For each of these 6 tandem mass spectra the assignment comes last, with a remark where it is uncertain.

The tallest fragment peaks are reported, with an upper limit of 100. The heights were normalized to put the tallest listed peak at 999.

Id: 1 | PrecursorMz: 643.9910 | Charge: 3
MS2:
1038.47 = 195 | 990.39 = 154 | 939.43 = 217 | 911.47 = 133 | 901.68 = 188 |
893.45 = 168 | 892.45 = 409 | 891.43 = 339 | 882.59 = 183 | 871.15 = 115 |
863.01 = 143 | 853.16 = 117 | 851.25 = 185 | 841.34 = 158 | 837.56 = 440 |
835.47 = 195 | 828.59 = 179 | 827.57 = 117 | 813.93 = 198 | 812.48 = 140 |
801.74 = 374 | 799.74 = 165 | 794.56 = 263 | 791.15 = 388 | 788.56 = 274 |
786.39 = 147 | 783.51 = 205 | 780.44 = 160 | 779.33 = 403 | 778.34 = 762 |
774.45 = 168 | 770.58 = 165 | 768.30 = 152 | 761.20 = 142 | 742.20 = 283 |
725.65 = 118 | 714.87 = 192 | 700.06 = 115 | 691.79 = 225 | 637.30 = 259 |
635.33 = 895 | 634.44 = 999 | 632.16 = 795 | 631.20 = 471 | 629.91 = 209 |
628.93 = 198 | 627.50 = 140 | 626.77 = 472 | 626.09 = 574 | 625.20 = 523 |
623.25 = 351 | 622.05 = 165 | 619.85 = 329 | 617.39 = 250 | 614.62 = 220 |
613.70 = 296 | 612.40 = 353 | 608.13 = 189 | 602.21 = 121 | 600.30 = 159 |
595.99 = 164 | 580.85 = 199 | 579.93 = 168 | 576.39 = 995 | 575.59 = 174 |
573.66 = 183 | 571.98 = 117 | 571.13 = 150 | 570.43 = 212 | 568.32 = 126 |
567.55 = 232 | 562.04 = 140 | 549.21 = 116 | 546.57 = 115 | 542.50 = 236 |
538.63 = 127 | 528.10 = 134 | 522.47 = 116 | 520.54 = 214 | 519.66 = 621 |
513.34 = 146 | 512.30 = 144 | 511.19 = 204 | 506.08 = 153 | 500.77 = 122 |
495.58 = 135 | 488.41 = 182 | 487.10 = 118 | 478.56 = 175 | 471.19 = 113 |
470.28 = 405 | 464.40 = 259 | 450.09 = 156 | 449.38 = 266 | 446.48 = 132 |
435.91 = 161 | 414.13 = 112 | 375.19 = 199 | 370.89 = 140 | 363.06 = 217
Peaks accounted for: 363.06 [y3] | 778.34 [y7] | 891.43 [y8] | 990.39 [y9] | 580.85 [y11++] | 882.59 [b8] | 939.43 [b9] | 470.28 [b9++] | 1038.47 [b10] | 519.66 [b10++] | 576.39 [b11++] | 827.57 [b16++] | 779.33 [y7 isotope]
Best match: EDSRPIALGVLDDGQSEK isolated at M+1 (confident, 98%)
Modified residues: none
Molecular formula: C80H133N23O32
Protein match: Thioredoxin domain-containing protein (KP509_02G094300, A0A8T2VCR6)

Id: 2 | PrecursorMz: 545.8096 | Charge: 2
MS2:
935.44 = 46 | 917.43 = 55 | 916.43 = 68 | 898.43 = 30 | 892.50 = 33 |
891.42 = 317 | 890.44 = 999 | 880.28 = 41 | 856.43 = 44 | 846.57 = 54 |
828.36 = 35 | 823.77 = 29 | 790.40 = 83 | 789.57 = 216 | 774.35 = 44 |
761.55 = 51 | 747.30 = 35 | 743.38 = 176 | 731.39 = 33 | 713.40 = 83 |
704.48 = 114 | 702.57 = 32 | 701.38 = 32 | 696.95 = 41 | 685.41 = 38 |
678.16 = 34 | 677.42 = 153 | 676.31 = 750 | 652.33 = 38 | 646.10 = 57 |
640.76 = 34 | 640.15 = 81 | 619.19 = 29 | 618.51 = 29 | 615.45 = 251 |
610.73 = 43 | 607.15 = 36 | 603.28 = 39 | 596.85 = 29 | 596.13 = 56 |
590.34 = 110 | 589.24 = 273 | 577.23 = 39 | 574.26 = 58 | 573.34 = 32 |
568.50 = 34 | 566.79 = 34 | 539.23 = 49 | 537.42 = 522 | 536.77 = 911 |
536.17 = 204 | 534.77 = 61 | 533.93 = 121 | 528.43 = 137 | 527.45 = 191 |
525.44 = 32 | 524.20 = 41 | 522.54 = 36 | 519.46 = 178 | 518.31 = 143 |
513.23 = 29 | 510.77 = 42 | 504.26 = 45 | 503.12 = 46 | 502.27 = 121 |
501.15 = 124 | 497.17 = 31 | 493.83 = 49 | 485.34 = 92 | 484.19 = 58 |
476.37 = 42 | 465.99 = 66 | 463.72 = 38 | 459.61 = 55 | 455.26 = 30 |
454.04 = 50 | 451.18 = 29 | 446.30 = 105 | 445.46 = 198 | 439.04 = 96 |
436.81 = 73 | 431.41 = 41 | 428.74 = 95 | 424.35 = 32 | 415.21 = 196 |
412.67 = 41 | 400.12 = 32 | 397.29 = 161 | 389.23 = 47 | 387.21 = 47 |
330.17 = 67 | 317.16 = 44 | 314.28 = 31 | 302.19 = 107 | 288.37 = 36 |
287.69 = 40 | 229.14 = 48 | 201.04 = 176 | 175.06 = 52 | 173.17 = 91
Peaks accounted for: 175.06 [y1] | 389.23 [y3] | 518.31 [y4] | 589.24 [y5] | 676.31 [y6] | 890.44 [y8] | 201.04 [b2] | 302.19 [b3] | 415.21 [b4] | 573.34 [b6] | 916.43 [b9] | 501.15 [y4-NH3] | 397.29 [b4-H2O] | 484.19 [b5-H2O] | 898.43 [b9-H2O] | 173.17 [a2] | 387.21 [a4] | 536.77 [parent-H2O++] | 590.34 [y5 isotope] | 677.42 [y6 isotope] | 891.42 [y8 isotope]
Best match: SITLSAETLR (confident, 99%)
Modified residues: none
Molecular formula: C46H83N13O17
Precursor error: +1.5 ppm
Protein match: Uncharacterized protein (KP509_31G071100, A0A8T2R0V8)

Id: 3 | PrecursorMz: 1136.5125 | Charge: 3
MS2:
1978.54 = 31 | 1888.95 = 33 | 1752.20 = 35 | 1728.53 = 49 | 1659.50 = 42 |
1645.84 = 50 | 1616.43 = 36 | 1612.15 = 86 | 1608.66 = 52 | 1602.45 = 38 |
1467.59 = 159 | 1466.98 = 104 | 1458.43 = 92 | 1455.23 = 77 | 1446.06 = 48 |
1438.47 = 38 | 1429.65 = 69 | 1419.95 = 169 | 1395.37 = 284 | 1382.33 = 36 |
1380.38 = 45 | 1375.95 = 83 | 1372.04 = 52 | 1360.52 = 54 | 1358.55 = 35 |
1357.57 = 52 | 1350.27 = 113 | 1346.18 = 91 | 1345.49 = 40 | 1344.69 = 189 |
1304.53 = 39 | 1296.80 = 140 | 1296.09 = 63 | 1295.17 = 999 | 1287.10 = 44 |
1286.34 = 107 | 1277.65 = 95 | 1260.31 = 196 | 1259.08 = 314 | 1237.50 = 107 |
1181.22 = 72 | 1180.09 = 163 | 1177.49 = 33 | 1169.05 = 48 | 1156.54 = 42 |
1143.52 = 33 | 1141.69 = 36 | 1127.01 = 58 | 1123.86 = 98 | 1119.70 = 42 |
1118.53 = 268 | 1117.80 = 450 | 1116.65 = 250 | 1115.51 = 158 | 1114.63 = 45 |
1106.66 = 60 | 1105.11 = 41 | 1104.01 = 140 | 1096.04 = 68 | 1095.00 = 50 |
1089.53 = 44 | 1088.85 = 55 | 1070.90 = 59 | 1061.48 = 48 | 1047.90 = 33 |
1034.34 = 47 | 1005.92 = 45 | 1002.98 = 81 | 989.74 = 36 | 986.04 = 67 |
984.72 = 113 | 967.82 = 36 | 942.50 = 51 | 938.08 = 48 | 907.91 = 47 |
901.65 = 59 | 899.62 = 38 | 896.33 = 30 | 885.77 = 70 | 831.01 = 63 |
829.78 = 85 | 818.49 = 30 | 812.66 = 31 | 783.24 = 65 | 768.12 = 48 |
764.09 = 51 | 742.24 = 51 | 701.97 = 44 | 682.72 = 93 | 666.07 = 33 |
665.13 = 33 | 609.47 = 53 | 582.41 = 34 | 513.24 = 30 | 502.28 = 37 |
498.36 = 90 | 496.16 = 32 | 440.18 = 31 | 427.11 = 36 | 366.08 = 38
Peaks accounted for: 498.36 [y4] | 682.72 [y6] | 1115.51 [y19++] | 1180.09 [y20++] | 1259.08 [y22++] | 1466.98 [y27++] | 1616.43 [b31++] | 513.24 [b6-H2O] | 1360.52 [b15-NH3] | 1123.86 [b22-H2O++ or b22-NH3++]
Best match: EEGSAGSTVAGTESNEENRENDDESEALPLLR isolated at M+2 (unlikely, 35%) or EEGSAGSTVAGTESN[+0.9840]EENRENDDESEALPLLR isolated at M+1 (unlikely, 35%) or EEGSAGSTVAGTESNEENREN[+0.9840]DDESEALPLLR isolated at M+1 (unlikely, 5%) or EEGSAGSTVAGTESNEEN[+0.9840]RENDDESEALPLLR isolated at M+1 (unlikely, 5%)
Protein match: HECT-type E3 ubiquitin transferase (KP509_29G011900, A0A8T2R5R0)

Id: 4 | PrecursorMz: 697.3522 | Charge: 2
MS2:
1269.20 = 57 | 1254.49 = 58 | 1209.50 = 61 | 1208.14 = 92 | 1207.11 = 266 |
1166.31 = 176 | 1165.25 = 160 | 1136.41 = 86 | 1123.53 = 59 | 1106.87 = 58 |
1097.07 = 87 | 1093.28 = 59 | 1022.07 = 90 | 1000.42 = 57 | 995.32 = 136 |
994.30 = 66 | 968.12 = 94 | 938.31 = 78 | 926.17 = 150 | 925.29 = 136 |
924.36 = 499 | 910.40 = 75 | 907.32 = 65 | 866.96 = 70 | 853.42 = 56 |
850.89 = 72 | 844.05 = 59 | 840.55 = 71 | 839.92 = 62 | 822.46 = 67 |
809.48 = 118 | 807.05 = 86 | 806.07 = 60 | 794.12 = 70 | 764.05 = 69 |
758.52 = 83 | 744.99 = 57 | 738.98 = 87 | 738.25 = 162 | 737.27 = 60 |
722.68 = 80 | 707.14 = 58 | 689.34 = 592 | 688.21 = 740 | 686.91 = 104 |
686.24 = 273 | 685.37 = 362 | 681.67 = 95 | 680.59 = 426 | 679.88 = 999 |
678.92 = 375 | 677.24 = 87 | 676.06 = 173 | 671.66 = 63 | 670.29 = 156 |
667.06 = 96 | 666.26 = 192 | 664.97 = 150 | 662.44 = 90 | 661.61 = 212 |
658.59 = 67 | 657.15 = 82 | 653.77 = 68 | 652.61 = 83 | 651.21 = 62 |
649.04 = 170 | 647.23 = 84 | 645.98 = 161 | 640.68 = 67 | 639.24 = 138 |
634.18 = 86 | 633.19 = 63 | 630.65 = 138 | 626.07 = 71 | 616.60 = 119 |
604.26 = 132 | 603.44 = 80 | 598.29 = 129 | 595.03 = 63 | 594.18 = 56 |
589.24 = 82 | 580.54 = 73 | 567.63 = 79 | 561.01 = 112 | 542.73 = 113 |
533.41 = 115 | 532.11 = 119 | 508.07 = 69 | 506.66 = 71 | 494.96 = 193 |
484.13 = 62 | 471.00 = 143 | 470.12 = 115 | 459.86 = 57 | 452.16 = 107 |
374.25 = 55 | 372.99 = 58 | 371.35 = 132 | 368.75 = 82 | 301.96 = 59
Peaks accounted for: 484.13 [y5] | 924.36 [y9] | 995.32 [y10] | 1209.50 [y12] | 470.12 [b5] | 910.40 [b9] | 1136.41 [b11] | 452.16 [b5-H2O] | 688.21 [parent-H2O++] | 925.29 [y9 isotope]
Best match: SPDVAPQSKPEAPA (confident, 99%)
Modified residues: none
Molecular formula: C60H96N16O22
Precursor error: +1.0 ppm
Protein match: Uncharacterized protein (KP509_34G020300, A0A8T2QHW0)

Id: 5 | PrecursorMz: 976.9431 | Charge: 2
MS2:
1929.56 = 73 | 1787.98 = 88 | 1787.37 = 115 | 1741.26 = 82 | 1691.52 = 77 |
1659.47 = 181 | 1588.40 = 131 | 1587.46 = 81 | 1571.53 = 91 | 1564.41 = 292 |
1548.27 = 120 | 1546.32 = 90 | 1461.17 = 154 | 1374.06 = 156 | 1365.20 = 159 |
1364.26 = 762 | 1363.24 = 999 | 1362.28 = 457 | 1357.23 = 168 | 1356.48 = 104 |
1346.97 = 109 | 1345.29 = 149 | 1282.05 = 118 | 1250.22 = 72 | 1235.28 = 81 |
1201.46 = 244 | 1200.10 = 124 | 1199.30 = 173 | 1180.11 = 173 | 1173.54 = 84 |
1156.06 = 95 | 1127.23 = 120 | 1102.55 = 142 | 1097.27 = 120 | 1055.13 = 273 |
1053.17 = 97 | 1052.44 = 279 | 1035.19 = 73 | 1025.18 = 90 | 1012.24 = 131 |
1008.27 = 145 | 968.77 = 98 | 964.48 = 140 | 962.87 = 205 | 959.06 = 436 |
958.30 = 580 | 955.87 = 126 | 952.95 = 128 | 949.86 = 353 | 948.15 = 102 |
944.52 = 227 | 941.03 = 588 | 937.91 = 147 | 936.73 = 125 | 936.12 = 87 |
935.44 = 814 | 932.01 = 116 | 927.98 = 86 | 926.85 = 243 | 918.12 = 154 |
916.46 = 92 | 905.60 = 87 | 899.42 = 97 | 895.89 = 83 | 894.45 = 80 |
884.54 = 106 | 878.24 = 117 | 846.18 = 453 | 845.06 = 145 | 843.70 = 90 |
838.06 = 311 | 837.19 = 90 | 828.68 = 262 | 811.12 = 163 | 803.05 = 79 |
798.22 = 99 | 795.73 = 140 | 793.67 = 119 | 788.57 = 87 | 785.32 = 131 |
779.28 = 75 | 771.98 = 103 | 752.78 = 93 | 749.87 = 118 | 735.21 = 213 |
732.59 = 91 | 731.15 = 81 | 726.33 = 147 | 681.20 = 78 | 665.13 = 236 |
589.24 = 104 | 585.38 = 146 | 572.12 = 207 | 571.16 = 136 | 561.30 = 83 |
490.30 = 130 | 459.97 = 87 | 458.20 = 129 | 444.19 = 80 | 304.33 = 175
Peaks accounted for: 665.13 [y6] | 779.28 [y7] | 1052.44 [y10] | 1199.30 [y11] | 1362.28 [y12] | 731.15 [y13++] | 846.18 [y15++] | 490.30 [b4] | 589.24 [b5] | 899.42 [b7] | 1035.19 [y10-NH3] | 571.16 [b5-H2O] | 572.12 [b5-NH3] | 735.21 [b6-NH3] | 1356.48 [b12-NH3] | 1571.53 [b14-H2O] | 561.30 [a5 or y5-NH3]
Best match: IFQTVYM[+15.9949]GSENSSENTK isolated at M+2 (confident, 99%)
Modified residues: oxidation on M7
Molecular formula: C82H127N21O32S
Protein match: Glutamine-dependent NAD(+) synthetase (KP509_16G081100, A0A8T2T294)

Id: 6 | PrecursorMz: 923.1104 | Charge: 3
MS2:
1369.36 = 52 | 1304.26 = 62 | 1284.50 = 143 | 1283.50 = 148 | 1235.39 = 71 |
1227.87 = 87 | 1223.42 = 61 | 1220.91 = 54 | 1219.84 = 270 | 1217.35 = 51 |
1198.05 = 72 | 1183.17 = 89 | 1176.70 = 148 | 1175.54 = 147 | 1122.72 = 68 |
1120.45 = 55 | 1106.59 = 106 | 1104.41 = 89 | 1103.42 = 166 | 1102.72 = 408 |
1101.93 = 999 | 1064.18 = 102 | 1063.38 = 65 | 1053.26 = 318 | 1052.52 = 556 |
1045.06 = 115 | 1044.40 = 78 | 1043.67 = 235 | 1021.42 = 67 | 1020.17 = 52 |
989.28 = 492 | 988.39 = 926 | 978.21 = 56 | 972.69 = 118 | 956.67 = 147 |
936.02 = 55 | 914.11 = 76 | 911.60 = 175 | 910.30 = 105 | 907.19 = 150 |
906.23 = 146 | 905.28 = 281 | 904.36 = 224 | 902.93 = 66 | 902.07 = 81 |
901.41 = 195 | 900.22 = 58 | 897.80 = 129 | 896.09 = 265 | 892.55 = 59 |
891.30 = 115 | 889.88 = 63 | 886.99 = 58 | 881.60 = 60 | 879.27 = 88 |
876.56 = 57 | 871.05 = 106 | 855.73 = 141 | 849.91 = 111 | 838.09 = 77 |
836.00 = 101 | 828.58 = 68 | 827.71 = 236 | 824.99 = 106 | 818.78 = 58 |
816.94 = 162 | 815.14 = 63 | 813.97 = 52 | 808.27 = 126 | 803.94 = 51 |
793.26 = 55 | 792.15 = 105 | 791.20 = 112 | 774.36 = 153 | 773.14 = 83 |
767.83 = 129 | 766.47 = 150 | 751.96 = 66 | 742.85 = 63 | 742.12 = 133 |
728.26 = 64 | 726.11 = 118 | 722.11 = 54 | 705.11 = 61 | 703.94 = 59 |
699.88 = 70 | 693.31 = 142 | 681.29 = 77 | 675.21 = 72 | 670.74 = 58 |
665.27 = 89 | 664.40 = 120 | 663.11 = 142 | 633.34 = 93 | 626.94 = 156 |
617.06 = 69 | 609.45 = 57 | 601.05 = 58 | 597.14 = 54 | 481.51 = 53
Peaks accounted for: 675.21 [y6] | 774.36 [y7] | 1103.42 [y10] | 766.47 [y14++] | 1052.52 [y19++] | 1101.93 [y20++] | 1175.54 [y21++] | 1283.50 [y23++] | 663.11 [b6] | 791.20 [b7] | 1235.39 [b11] | 889.88 [b16++] | 988.39 [y9 or y18++] | 1104.41 [y10 isotope]
Best match: AEESFVQPM[+15.9949]TVEGNKDDVVSEQALK isolated at M+1 (probable, 90%)
Modified residues: oxidation on M9
Molecular formula: C117H188N30O45S
Protein match: Beta-glucosidase-like SFR2, chloroplastic (KP509_33G055200, A0A8T2QR11)

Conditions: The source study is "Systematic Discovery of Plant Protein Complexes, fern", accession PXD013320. The biological source of the sample is Ceratopteris richardii. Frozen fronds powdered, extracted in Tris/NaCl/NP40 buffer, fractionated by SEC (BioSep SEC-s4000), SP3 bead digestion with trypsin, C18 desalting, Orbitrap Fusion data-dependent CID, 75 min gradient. Enzyme: trypsin. MS/MS acquired on Orbitrap Fusion. Fragment m/z values are accurate only to about 0.5.